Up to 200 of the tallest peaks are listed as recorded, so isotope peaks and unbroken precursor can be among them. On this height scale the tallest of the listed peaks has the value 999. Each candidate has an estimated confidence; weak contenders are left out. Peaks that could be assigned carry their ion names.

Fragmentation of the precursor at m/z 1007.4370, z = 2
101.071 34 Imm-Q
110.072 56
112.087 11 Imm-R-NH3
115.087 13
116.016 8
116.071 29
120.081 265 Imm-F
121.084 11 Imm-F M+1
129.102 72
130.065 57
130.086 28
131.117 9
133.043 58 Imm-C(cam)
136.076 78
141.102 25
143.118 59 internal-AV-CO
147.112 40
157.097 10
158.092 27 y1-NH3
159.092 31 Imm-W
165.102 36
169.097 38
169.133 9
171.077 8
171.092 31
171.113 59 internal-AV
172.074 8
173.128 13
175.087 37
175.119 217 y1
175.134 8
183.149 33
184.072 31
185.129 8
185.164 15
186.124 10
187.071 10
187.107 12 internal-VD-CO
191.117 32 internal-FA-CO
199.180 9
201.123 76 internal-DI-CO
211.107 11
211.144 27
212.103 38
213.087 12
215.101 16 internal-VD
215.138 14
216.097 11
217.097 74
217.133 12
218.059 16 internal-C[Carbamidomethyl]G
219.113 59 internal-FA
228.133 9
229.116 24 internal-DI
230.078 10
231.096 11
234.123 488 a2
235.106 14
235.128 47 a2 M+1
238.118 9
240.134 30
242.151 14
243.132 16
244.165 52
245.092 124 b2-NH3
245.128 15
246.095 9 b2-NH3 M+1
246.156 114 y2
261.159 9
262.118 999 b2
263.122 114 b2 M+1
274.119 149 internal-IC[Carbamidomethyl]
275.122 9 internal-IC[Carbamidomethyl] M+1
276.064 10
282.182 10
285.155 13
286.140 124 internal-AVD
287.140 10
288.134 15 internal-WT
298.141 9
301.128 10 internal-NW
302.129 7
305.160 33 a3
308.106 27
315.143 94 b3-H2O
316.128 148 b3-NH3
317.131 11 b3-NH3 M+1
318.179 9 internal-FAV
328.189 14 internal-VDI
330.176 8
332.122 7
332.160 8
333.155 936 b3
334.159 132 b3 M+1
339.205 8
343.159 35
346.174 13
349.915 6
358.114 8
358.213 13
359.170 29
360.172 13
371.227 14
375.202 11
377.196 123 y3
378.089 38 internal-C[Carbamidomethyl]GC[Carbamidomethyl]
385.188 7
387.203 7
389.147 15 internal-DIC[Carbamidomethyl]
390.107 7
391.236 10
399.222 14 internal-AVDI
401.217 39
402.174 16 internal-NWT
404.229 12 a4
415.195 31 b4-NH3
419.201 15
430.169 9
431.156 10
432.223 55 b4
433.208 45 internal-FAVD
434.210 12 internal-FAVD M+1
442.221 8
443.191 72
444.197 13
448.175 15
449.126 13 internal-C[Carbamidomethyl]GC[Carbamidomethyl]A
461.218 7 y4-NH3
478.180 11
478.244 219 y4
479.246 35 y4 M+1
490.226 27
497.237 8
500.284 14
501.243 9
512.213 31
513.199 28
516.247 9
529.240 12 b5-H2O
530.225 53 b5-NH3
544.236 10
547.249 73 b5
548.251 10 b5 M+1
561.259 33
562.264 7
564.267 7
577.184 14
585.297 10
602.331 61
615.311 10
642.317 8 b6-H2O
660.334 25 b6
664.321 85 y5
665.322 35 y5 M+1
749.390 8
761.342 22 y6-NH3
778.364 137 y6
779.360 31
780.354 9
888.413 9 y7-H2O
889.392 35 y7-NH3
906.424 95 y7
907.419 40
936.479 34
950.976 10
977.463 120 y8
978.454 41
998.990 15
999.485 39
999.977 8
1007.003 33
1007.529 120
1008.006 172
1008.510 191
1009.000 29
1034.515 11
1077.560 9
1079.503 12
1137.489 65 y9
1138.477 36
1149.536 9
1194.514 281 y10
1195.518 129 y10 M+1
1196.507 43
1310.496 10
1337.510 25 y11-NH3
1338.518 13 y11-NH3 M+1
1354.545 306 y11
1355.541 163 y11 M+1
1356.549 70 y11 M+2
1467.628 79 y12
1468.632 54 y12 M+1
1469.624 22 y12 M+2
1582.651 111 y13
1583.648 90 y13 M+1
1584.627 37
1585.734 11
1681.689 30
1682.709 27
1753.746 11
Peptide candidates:
#1 NFAVDIC[Carbamidomethyl]GC[Carbamidomethyl]AQNWTMAR - 0.99
Precursor error: -3.0 ppm
Matched intensity: 72%
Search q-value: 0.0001
Species: Neurospora crassa
Order taken from the database: N1-F2

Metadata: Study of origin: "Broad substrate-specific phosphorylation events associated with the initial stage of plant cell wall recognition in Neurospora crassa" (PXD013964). Species: Neurospora crassa. Enzymatic digestion was performed using trypsin. The measurements were made on Q Exactive.